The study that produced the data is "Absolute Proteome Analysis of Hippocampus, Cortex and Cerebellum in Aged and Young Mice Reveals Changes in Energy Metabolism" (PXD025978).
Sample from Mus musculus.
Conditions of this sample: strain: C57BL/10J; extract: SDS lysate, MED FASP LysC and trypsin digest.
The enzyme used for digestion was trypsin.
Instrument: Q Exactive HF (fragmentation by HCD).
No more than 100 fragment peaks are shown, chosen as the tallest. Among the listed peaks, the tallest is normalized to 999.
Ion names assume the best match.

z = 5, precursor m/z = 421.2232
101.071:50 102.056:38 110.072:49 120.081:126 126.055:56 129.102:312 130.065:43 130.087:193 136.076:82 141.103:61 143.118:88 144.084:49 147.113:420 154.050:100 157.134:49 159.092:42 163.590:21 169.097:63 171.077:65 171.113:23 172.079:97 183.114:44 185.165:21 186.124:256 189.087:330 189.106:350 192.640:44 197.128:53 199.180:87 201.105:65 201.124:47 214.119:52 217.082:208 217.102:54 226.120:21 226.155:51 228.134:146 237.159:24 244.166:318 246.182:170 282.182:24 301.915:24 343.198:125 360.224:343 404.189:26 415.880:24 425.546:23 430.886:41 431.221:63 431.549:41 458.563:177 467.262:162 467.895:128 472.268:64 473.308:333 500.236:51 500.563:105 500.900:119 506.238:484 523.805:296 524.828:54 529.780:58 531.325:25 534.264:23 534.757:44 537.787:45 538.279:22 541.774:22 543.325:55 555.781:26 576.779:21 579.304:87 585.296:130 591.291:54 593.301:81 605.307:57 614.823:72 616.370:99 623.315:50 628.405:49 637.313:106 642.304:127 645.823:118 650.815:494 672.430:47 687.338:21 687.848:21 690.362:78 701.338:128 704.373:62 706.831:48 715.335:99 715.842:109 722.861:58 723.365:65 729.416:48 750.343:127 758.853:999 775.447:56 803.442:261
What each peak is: 147.113 = y1 +K, 246.182 = y2 +V, 360.224 = y3 +N, 473.308 = y4 +L, 237.159 = y4(2+), 217.082 = b2 +SE, 555.781 = b9(2+), 637.313 = b10(2+) +Y, 701.338 = b11(2+) +Q, 467.895 = b11(3+), 758.853 = b12(2+) +D, 506.238 = b12(3+), 129.102 = y1-H2O, 130.087 = y1-NH3, 343.198 = y3-NH3, 750.343 = b12-NH3(2+), 189.087 = a2, 101.071 = immonium Q, 102.056 = immonium E, 110.072 = immonium H, 136.076 = immonium Y
Match: SEMARHLREYQDLLNVK - 99%
Molecular formula: C90H148N28O28S; Calculated monoisotopic mass: 2101.0739 Da; Error: +2.7 ppm; Bond coverage: 9 of 16; From protein: Alpha-internexin (Ina, P46660); Protein's organism: Mus musculus; Observed mass: 2101.080 Da; Order not shown by the fragments: S1-E2, M3-E9